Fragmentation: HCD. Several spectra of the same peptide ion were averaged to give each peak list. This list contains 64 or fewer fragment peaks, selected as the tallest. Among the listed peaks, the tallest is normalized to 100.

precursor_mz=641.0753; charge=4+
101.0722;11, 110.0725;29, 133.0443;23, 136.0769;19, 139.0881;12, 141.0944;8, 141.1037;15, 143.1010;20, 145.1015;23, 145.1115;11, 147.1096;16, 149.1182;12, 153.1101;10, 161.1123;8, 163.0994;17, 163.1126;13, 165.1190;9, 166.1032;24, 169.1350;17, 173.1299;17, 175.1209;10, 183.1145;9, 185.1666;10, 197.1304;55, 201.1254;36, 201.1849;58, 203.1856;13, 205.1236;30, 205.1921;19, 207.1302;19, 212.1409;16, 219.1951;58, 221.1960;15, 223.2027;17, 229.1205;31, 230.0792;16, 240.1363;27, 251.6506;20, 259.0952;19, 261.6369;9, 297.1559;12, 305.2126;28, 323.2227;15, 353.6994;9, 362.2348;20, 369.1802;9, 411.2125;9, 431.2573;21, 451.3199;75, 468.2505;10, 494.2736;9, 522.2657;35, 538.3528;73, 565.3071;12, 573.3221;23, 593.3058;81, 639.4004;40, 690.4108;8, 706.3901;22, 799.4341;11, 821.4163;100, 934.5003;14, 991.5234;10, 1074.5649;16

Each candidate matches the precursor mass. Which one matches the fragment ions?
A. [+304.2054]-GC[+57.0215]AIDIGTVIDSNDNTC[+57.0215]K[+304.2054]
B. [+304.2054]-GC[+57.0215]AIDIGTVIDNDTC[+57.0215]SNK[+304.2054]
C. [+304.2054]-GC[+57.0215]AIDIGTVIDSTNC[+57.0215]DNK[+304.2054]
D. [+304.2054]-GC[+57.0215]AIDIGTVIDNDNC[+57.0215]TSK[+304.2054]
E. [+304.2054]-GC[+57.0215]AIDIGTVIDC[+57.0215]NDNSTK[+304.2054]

D fits best.

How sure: 0.99
What each peak is:
133.0443 → imm. C(cam)
305.2126 → tag ion
362.2348 → b1
451.3199 → y1
494.2736 → a2
522.2657 → b2
538.3528 → y2
565.3071 → a3
593.3058 → b3
639.4004 → y3
706.3901 → b4
799.4341 → y4
821.4163 → b5
934.5003 → b6
991.5234 → b7
1074.5649 → b8-18